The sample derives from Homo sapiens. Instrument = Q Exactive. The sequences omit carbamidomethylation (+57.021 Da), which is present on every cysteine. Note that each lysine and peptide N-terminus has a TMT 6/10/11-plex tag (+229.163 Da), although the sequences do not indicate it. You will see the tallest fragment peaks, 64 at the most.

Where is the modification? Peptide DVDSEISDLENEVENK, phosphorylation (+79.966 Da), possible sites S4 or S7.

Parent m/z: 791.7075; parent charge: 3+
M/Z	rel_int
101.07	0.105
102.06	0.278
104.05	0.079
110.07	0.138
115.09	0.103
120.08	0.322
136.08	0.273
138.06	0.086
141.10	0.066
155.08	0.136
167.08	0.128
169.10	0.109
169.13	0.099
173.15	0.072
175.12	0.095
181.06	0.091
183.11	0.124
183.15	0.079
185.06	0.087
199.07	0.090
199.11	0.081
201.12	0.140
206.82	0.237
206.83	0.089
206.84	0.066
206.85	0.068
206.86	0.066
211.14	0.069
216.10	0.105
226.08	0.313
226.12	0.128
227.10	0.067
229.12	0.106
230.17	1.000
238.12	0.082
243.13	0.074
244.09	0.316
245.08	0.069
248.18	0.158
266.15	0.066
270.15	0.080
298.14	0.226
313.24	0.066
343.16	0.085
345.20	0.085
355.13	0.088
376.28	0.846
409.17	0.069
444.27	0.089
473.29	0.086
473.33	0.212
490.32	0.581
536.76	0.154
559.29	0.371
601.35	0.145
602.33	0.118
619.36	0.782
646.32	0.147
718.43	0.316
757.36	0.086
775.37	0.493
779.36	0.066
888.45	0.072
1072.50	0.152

DVDSEIS(ph)DLENEVENK, modified at S7. Judged by b4 at 646.32, b5 at 775.37 and b6 at 888.45, the fit is to S7 and not to S4.

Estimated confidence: near certain
Labelled peaks: [(102.06, "Imm-E"), (230.17, "whole tag"), (343.16, "internal NEV"), (345.20, "b1"), (376.28, "y1"), (444.27, "b2"), (473.29, "y2-NH3"), (490.32, "y2"), (559.29, "b3"), (601.35, "y3-H2O"), (619.36, "y3"), (646.32, "b4"), (718.43, "y4"), (757.36, "b5-H2O"), (775.37, "b5"), (888.45, "b6"), (1072.50, "b8-H3PO4")]